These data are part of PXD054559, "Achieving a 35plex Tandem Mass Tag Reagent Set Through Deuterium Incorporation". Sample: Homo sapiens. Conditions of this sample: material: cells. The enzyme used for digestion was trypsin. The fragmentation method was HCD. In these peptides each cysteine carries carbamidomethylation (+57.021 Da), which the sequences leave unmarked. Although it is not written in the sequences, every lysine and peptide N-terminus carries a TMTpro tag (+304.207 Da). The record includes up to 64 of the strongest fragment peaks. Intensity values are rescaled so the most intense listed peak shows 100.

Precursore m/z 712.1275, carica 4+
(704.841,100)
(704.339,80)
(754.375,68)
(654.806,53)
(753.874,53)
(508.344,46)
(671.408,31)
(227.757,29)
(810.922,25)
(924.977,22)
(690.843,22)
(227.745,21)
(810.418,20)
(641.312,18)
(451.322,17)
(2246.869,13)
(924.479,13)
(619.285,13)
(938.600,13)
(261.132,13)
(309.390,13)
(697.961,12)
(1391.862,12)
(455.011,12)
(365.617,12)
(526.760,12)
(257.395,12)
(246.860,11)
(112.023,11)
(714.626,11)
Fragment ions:
y1 451.32
y2 508.34
y3 671.41
b8^2 619.29
b9^2 654.81
b10^2 704.34
b11^2 753.87
b12^2 810.42
b14^2 924.48
b10^2 13C 704.84
b11^2 13C 754.38
b12^2 13C 810.92
b14^2 13C 924.98
ID: DGHHHYEGAVVILDAGAQYGK (prob. 0.90)
Modifications: only the fixed ones
Formula: C115[13C]14H195N31[15N]4O37
Monoisotopic mass: 2844.4804 Da
Intensity explained: 69%
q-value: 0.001
Protein match: GMP synthase [glutamine-hydrolyzing] (GMPS, P49915)
Measured neutral mass: 2844.481 Da